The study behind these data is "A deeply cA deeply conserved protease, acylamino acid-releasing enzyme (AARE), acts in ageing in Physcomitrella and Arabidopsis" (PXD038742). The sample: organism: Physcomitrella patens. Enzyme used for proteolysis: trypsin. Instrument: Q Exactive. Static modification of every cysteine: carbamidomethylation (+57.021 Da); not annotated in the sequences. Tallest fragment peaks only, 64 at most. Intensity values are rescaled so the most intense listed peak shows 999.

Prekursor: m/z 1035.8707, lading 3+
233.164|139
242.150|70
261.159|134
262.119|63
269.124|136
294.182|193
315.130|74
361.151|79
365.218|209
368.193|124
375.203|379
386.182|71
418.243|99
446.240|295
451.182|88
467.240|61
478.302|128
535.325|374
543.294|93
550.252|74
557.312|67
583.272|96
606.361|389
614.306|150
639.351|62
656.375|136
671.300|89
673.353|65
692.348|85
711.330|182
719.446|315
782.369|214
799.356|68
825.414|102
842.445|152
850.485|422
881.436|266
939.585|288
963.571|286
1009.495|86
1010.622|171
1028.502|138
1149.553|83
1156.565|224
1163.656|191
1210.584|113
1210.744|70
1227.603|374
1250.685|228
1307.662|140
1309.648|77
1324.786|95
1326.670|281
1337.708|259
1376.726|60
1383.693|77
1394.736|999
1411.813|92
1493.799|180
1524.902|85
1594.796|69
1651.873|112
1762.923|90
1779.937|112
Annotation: a_2 at 233.16; internal LAG at 242.15; b_2 at 261.16; internal FN at 262.12; y_2 at 294.18; internal GEQ at 315.13; y_3 at 365.22; b_3 at 375.20; a_4 at 418.24; b_4 at 446.24; y_4 at 478.30; y_5 at 535.33; b_5 at 543.29; internal PIGEGE at 583.27; y_6 at 606.36; b_6-NH3 at 639.35; b_6 at 656.38; y_7 at 719.45; b_8-NH3 at 825.41; b_8 at 842.45; y_8 at 850.49; y_9 at 963.57; b_10 at 1028.50; b_11 at 1156.57; y_11 at 1163.66; b_12-NH3 at 1210.58; b_12 at 1227.60; y_12 at 1250.69; b_13-NH3 at 1309.65; b_13 at 1326.67; y_13 at 1337.71; y_14-H2O at 1376.73; b_14 at 1383.69; y_14 at 1394.74; y_15 at 1493.80; b_17-H2O at 1594.80; y_17 at 1651.87; y_19 at 1779.94
Interpretation: LFNAPIGEGEQAVGAGTVGSSEAIMLAGLAFK
Chance of being right: 99%
PTMs: none; Chemical formula: C138H221N35O44S; Precursor mass error: +1.6 ppm; Share of listed intensity explained: 72%; Cleavages seen: 25 of 31; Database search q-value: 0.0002; Protein match: Glutamate decarboxylase (LOC112291391, A0A2K1JIQ4); Precursor neutral mass: 3104.590 Da